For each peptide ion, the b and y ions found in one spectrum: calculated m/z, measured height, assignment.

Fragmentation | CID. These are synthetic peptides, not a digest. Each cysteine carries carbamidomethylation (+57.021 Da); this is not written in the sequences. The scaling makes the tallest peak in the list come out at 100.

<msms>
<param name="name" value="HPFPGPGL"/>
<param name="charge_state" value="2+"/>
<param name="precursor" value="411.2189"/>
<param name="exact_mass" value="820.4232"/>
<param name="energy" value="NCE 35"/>
<mzs>132.1019 235.1190 240.1237 286.1761 317.1608 343.1976 345.6715 382.1874 440.2504 479.2401 536.2616 587.3188 690.3358</mzs>
<intensities>15 100 2 40 11 6 39 49 62 5 61 100 85</intensities>
<ion>"y(1)" "b(2)" "b(4)²⁺" "y(3)" "b(6)²⁺" "y(4)" "b(7)²⁺" "b(3)" "y(5)" "b(4)" "b(5)" "y(6)" "b(7)"</ion>
</msms>

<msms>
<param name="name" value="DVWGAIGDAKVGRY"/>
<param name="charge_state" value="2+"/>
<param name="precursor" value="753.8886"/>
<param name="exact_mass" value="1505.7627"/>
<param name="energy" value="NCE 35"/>
<mzs>338.1823 395.2037 401.1819 433.2299 458.2034 489.7720 494.2722 525.2905 529.2405 553.8013 556.7904 622.3671 642.3246 646.8409 663.3517 693.4042 696.3751 699.3461 808.4312 814.3730 865.4526 885.4101 978.5367 1013.5051 1049.5739 1106.5953 1112.5735 1292.6746</mzs>
<intensities>2 17 3 2 17 6 19 13 30 24 5 14 12 59 16 67 18 7 15 8 100 7 48 2 15 33 12 6</intensities>
<ion>"y(2)" "y(3)" "b(3)" "y(8)²⁺" "b(4)" "y(9)²⁺" "y(4)" "y(10)²⁺" "b(5)" "y(11)²⁺" "b(11)²⁺" "y(5)" "b(6)" "y(12)²⁺" "b(13)²⁺" "y(6)" "y(13)²⁺" "b(7)" "y(7)" "b(8)" "y(8)" "b(9)" "y(9)" "b(10)" "y(10)" "y(11)" "b(11)" "y(12)"</ion>
</msms>

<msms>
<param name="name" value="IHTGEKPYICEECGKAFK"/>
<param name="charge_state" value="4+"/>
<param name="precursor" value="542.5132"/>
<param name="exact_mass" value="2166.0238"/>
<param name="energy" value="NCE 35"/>
<mzs>251.1503 352.1979 355.6863 365.2183 420.2076 501.2320 520.2822 550.3348 564.7443 600.2975 605.9517 621.2863 625.2906 639.6342 664.8188 666.3569 674.3134 685.3205 702.8179 710.3654 729.3401 751.3444 815.3918</mzs>
<intensities>14 2 4 2 4 20 4 2 5 1 21 5 1 100 2 2 8 5 3 3 2 12 2</intensities>
<ion>"b(2)" "b(3)" "y(6)²⁺" "y(3)" "y(7)²⁺" "y(12)³⁺" "b(9)²⁺" "y(5)" "y(9)²⁺" "b(10)²⁺" "y(15)³⁺" "y(10)²⁺" "b(16)³⁺" "y(16)³⁺" "b(11)²⁺" "b(6)" "b(17)³⁺" "y(17)³⁺" "y(11)²⁺" "y(6)" "b(12)²⁺" "y(12)²⁺" "y(13)²⁺"</ion>
</msms>

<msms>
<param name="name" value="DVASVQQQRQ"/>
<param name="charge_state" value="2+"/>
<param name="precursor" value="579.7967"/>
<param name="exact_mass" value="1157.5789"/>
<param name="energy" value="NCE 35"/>
<mzs>215.1026 286.1397 303.1775 344.1803 373.1718 393.7145 431.2361 437.2305 472.2402 472.7491 506.7621 522.2833 559.2947 600.2988 687.3533 728.3574 786.4217 856.4159 873.4537 944.4908 1012.5170</mzs>
<intensities>18 24 50 4 12 6 50 18 26 100 88 18 68 20 80 32 28 36 46 12 70</intensities>
<ion>"b(2)" "b(3)" "y(2)" "y(5)²⁺" "b(4)" "y(6)²⁺" "y(3)" "y(7)²⁺" "b(5)" "y(8)²⁺" "b(9)²⁺" "y(9)²⁺" "y(4)" "b(6)" "y(5)" "b(7)" "y(6)" "b(8)" "y(7)" "y(8)" "b(9)"</ion>
</msms>

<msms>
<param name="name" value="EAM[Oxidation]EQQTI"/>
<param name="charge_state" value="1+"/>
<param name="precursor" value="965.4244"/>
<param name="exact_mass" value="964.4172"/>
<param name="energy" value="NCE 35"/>
<mzs>348.1224 361.2082 477.1650 489.2667 605.2236 618.3093 733.2821 765.3447 834.3298</mzs>
<intensities>7 6 5 3 32 5 61 10 100</intensities>
<ion>"b(3)" "y(3)" "b(4)" "y(4)" "b(5)" "y(5)" "b(6)" "y(6)" "b(7)"</ion>
</msms>

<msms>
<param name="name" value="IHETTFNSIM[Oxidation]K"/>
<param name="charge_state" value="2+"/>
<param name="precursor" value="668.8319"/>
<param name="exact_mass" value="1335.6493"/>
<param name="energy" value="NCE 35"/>
<mzs>251.1503 294.1482 380.1928 407.2323 481.2405 494.2643 582.2882 595.7792 608.3073 612.2899 729.3566 755.3756 843.3995 856.4233 930.4316 957.4710 1043.5156 1086.5135 1190.5510</mzs>
<intensities>39 4 25 2 5 7 5 2 10 91 5 14 6 16 4 44 6 100 5</intensities>
<ion>"b(2)" "y(2)" "b(3)" "y(3)" "b(4)" "y(4)" "b(5)" "b(10)²⁺" "y(5)" "y(10)²⁺" "b(6)" "y(6)" "b(7)" "y(7)" "b(8)" "y(8)" "b(9)" "y(9)" "b(10)"</ion>
</msms>

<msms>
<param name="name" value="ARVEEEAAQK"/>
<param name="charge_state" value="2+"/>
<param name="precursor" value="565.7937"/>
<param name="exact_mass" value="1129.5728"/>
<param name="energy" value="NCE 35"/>
<mzs>228.1455 275.1714 293.1532 327.2139 346.2085 357.6745 393.1931 417.2456 428.7116 452.2245 456.2565 492.7409 530.2751 546.2882 585.2991 675.3308 714.3417 785.3788 804.3734 856.4159 903.4418 984.4745</mzs>
<intensities>6 10 1 2 14 3 17 41 13 2 28 6 3 21 29 14 63 57 6 100 14 87</intensities>
<ion>"b(2)" "y(2)" "b(5)²⁺" "b(3)" "y(3)" "b(6)²⁺" "b(7)²⁺" "y(4)" "b(8)²⁺" "y(8)²⁺" "b(4)" "b(9)²⁺" "y(9)²⁺" "y(5)" "b(5)" "y(6)" "b(6)" "b(7)" "y(7)" "b(8)" "y(8)" "b(9)"</ion>
</msms>

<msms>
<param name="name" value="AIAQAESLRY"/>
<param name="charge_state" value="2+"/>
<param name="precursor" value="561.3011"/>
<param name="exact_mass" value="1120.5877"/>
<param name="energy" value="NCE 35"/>
<mzs>182.0812 185.1284 256.1656 338.1823 384.2242 433.7220 451.2664 455.2613 469.2405 470.7642 525.7825 538.2984 584.3038 667.3409 671.3359 738.3781 784.4199 866.4366 937.4738 940.5211</mzs>
<intensities>6 12 8 22 9 6 12 15 42 100 2 28 11 38 6 49 10 17 35 22</intensities>
<ion>"y(1)" "b(2)" "b(3)" "y(2)" "b(4)" "y(7)²⁺" "y(3)" "b(5)" "y(8)²⁺" "b(9)²⁺" "y(9)²⁺" "y(4)" "b(6)" "y(5)" "b(7)" "y(6)" "b(8)" "y(7)" "y(8)" "b(9)"</ion>
</msms>

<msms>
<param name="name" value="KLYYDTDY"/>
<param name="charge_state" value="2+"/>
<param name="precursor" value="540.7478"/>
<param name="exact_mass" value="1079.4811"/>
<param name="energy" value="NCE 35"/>
<mzs>182.0812 242.1863 297.1081 398.1558 405.2496 450.2109 513.1827 568.3130 676.2460 683.3399 784.3876 839.3094 899.4146</mzs>
<intensities>29 6 17 7 24 3 27 23 23 15 23 12 100</intensities>
<ion>"y(1)" "b(2)" "y(2)" "y(3)" "b(3)" "b(7)²⁺" "y(4)" "b(4)" "y(5)" "b(5)" "b(6)" "y(6)" "b(7)"</ion>
</msms>

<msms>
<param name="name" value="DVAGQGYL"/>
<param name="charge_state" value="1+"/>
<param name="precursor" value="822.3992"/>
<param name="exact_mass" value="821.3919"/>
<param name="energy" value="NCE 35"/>
<mzs>286.1397 343.1612 352.1867 471.2198 480.2453 528.2413 537.2667 608.3038 691.3046</mzs>
<intensities>3 3 2 15 6 15 23 42 100</intensities>
<ion>"b(3)" "b(4)" "y(3)" "b(5)" "y(4)" "b(6)" "y(5)" "y(6)" "b(7)"</ion>
</msms>

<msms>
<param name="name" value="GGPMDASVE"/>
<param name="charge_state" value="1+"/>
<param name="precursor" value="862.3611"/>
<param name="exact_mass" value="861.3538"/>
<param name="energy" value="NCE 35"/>
<mzs>343.1435 405.1980 458.1704 520.2249 529.2075 616.2396 651.2654 715.3079 748.3182 805.3397</mzs>
<intensities>1 2 8 3 19 29 1 100 14 2</intensities>
<ion>"b(4)" "y(4)" "b(5)" "y(5)" "b(6)" "b(7)" "y(6)" "b(8)" "y(7)" "y(8)"</ion>
</msms>